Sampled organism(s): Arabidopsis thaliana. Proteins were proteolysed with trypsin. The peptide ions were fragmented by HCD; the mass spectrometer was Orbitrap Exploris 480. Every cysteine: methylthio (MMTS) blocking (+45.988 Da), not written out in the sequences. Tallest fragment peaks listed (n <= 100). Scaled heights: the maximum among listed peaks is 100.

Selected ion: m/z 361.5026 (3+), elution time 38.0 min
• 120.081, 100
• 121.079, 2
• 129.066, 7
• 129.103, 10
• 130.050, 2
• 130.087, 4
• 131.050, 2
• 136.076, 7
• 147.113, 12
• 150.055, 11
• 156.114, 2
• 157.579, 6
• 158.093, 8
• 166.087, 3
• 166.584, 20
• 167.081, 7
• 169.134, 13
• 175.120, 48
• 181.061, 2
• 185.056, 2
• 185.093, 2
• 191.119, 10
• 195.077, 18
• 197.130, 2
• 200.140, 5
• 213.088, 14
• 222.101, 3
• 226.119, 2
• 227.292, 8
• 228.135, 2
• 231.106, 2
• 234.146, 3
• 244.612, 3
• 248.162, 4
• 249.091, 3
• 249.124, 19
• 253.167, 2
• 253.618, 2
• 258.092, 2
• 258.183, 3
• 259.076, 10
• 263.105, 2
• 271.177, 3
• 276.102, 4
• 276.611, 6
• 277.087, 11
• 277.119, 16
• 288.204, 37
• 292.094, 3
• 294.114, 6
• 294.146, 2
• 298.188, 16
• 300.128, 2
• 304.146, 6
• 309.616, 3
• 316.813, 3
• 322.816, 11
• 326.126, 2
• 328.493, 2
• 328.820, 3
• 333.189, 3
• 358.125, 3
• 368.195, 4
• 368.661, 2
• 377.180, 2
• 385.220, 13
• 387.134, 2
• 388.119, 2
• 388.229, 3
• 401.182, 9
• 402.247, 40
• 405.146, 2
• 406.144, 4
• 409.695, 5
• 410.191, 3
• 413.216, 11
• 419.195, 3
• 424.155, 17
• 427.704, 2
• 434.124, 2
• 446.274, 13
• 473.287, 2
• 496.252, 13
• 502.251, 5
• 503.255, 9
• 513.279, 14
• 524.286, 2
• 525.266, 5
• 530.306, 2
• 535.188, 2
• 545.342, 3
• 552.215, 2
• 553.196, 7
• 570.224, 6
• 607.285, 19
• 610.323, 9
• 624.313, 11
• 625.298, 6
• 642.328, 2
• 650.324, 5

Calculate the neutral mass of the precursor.
1081.486 Da, i.e. (m/z − 1.00728) × 3.

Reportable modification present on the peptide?
Yes, namely oxidation on M3.

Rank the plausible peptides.
1. FEM(ox)EQNLR (99%)

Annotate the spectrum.
y1 +R: 175.120
y2 +L: 288.204
y3 +N: 402.247
y4 +Q: 530.306
b2 +FE: 277.119
b3 +M(ox): 424.155
b4 +E: 553.196
y1-NH3: 158.093
y2-NH3: 271.177
y3-NH3: 385.220
y4-NH3: 513.279
y5-NH3: 642.328
b3-H2O: 406.144
b4-H2O: 535.188
a2: 249.124
internal-NL-CO: 200.140
internal-NL: 228.135
internal-EM(ox)-CO: 249.091
internal-EM(ox)-H2O: 259.076
internal-EM(ox): 277.087
internal-M(ox)EQ-H2O: 387.134
internal-M(ox)EQ: 405.146
F immonium: 120.081

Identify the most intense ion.
m/z 120.081 is assigned as F immonium, that is, the immonium ion of phenylalanine.

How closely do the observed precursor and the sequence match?
The error is -0.3 ppm, given a calculated m/z of 361.5027.